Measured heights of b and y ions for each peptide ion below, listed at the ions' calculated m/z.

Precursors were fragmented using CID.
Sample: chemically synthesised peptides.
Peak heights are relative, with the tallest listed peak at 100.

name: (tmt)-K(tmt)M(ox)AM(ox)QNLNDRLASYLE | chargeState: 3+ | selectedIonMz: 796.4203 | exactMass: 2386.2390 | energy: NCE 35
mz | Intensity (%) | label
768.899 | 100 | b9 2+
851.462 | 100 | y7
1064.058 | 67 | b14 2+
711.386 | 33 | b8 2+
982.527 | 33 | b13 2+
1080.532 | 33 | y9
//

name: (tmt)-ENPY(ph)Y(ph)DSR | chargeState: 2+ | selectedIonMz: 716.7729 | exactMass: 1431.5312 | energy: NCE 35
mz | Intensity (%) | label
1171.395 | 100 | b6
473.256 | 65 | b2
262.151 | 62 | y2
960.290 | 48 | y6
359.213 | 27 | b1
1074.333 | 26 | y7
1258.427 | 12 | b7
570.308 | 10 | b3
1056.368 | 10 | b5
377.178 | 7 | y3
620.208 | 7 | y4
813.338 | 5 | b4
537.670 | 4 | y7 2+
863.237 | 4 | y5
432.122 | 2 | y5 2+
480.649 | 1 | y6 2+
//

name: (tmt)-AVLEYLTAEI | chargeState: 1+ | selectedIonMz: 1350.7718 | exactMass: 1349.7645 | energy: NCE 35
mz | Intensity (%) | label
1219.677 | 100 | b9
918.550 | 73 | b6
1019.597 | 56 | b7
805.466 | 50 | b5
642.402 | 35 | b4
1090.635 | 34 | b8
513.360 | 8 | b3
400.276 | 6 | b2
//

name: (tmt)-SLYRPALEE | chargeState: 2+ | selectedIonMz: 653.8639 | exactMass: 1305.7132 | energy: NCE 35
mz | Intensity (%) | label
580.337 | 100 | b8 2+
558.277 | 19 | y5
515.816 | 18 | b7 2+
749.451 | 14 | b4
877.441 | 13 | y7
593.350 | 12 | b3
430.286 | 11 | b2
990.525 | 10 | y8
375.229 | 9 | b4 2+
459.274 | 9 | b6 2+
317.202 | 8 | b1
495.766 | 5 | y8 2+
423.755 | 4 | b5 2+
714.378 | 4 | y6
1030.625 | 4 | b7
390.187 | 2 | y3
1159.667 | 2 | b8
917.541 | 1 | b6
//

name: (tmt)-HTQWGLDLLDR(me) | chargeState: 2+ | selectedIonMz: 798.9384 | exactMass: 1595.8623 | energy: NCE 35
mz | Intensity (%) | label
1067.547 | 100 | b7
530.330 | 86 | y4
1408.742 | 60 | b10
534.277 | 48 | b7 2+
1230.648 | 48 | y10
1001.541 | 35 | y8
782.415 | 31 | b4
596.335 | 26 | b3
815.462 | 25 | y7
367.229 | 23 | b1
1129.600 | 15 | y9
590.819 | 13 | b8 2+
758.441 | 12 | y6
1180.631 | 12 | b8
468.277 | 11 | b2
952.520 | 10 | b6
839.436 | 9 | b5
645.357 | 8 | y5
704.875 | 8 | b10 2+
420.222 | 7 | b5 2+
1293.715 | 6 | b9
647.361 | 4 | b9 2+
417.246 | 3 | y3
304.162 | 2 | y2
476.764 | 2 | b6 2+
565.304 | 2 | y9 2+
615.828 | 2 | y10 2+
501.274 | 1 | y8 2+
//

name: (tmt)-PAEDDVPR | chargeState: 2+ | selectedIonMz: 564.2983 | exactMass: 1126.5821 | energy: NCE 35
mz | Intensity (%) | label
757.357 | 100 | b5
371.240 | 78 | y3
642.330 | 40 | b4
486.267 | 35 | y4
856.425 | 16 | b6
527.303 | 12 | b3
175.119 | 8 | y1
272.172 | 8 | y2
601.294 | 5 | y5
398.260 | 3 | b2
953.478 | 3 | b7
730.337 | 2 | y6
801.374 | 1 | y7
//

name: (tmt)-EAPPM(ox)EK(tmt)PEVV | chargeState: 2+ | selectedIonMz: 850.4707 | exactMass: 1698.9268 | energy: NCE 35
mz | Intensity (%) | label
791.931 | 100 | b10 2+
430.250 | 86 | b2
1270.691 | 71 | y9
359.213 | 57 | b1
629.349 | 57 | b7 2+
742.397 | 57 | b9 2+
800.508 | 57 | y5
635.849 | 43 | y9 2+
900.433 | 29 | b6
1341.729 | 14 | y10
//

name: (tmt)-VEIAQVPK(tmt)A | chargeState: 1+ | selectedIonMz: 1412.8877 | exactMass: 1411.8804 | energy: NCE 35
mz | Intensity (%) | label
869.529 | 100 | b6
770.461 | 72 | b5
544.366 | 54 | y3
1323.840 | 46 | b8
642.402 | 18 | b4
458.281 | 13 | b2
571.365 | 13 | b3
771.493 | 11 | y5
643.434 | 10 | y4
842.530 | 9 | y6
955.614 | 7 | y7
1084.656 | 7 | y8
966.582 | 1 | b7
//

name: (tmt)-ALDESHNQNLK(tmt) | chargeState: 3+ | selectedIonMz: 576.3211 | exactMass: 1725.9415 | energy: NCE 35
mz | Intensity (%) | label
376.276 | 100 | y1
562.780 | 71 | b8 2+
498.751 | 69 | b7 2+
535.301 | 69 | y7 2+
603.403 | 58 | y3
529.318 | 56 | b3
658.361 | 56 | b4
619.802 | 45 | b9 2+
489.360 | 40 | y2
676.344 | 36 | b10 2+
731.461 | 35 | y4
599.823 | 29 | y8 2+
845.504 | 27 | y5
441.730 | 26 | b6 2+
745.393 | 26 | b5
882.452 | 26 | b6
491.785 | 19 | y6 2+
414.291 | 14 | b2
423.256 | 10 | y5 2+
657.336 | 9 | y9 2+
713.878 | 9 | y10 2+
301.207 | 6 | b1
996.495 | 5 | b7
302.205 | 3 | y3 2+
366.234 | 3 | y4 2+
245.184 | 1 | y2 2+
//

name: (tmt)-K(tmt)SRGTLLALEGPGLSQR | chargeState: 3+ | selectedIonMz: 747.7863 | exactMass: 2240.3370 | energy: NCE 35
mz | Intensity (%) | label
714.389 | 100 | y7
764.485 | 100 | b10 2+
643.421 | 56 | b8 2+
1034.120 | 53 | b16 2+
699.964 | 44 | b9 2+
792.995 | 42 | b11 2+
870.033 | 39 | b13 2+
607.903 | 36 | b7 2+
926.575 | 28 | b14 2+
843.432 | 22 | y8
1027.553 | 22 | y10
657.368 | 19 | y6
956.516 | 19 | y9
784.449 | 17 | y15 2+
970.091 | 17 | b15 2+
551.361 | 14 | b6 2+
587.428 | 14 | b1
674.460 | 8 | b2
1140.637 | 8 | y11
1411.790 | 8 | y14
415.784 | 6 | b3 2+
503.294 | 6 | y4
560.315 | 6 | y5
570.822 | 6 | y11 2+
677.888 | 6 | y13 2+
706.399 | 6 | y14 2+
827.965 | 6 | y16 2+
841.522 | 6 | b12 2+
1527.962 | 6 | b10
303.178 | 3 | y2
337.734 | 3 | b2 2+
390.210 | 3 | y3
444.295 | 3 | b4 2+
478.762 | 3 | y9 2+
830.561 | 3 | b3
887.583 | 3 | b4
1253.721 | 3 | y12
1285.836 | 3 | b8
1398.920 | 3 | b9
//